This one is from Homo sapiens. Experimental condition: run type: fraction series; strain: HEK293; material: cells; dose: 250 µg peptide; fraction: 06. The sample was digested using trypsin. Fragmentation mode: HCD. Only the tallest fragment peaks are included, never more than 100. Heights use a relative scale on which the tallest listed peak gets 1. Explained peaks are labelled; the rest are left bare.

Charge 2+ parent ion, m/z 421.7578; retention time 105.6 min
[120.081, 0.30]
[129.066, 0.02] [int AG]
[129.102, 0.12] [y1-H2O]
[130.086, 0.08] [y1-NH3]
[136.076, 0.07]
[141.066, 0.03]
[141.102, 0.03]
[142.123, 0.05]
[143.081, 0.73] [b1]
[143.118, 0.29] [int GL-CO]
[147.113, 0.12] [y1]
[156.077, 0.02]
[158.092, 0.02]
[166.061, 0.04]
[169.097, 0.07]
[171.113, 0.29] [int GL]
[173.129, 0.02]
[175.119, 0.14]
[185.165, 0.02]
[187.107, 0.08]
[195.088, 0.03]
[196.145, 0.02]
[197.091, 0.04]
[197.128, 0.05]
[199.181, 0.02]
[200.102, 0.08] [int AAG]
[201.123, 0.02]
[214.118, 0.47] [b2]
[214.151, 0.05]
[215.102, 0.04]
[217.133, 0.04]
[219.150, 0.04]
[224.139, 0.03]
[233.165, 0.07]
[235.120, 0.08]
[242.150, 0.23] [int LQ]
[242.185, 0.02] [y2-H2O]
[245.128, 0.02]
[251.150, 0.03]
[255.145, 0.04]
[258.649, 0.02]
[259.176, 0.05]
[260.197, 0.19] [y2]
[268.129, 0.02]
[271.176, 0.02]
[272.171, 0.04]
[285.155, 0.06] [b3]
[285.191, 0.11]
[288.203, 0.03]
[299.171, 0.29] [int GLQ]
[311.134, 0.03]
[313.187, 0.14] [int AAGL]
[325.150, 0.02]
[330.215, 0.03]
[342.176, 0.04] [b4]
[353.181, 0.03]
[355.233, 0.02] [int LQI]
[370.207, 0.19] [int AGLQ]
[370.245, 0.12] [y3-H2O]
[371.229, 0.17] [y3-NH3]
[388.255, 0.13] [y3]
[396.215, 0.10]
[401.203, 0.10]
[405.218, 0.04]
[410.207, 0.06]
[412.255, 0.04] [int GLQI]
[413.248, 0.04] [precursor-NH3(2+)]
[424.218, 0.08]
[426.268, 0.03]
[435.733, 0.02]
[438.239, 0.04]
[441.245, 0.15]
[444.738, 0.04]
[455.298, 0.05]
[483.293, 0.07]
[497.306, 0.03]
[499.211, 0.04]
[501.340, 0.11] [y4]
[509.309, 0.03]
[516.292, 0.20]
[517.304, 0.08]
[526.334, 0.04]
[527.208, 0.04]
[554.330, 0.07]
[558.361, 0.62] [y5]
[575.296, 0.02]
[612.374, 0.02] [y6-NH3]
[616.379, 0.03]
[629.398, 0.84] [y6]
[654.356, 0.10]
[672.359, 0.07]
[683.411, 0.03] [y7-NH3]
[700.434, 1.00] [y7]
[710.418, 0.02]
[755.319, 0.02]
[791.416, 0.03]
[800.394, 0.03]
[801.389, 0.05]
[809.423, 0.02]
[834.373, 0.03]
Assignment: [Carbamyl]-VAAGLQIK (confidence 0.99)
Explained intensity: 64% | Backbone bonds with an ion: 7 of 7 | From protein: Importin subunit beta-1 (KPNB1, Q14974) | Protein positions: 55-62 | Taxon: Homo sapiens | Precursor neutral mass: 841.501 Da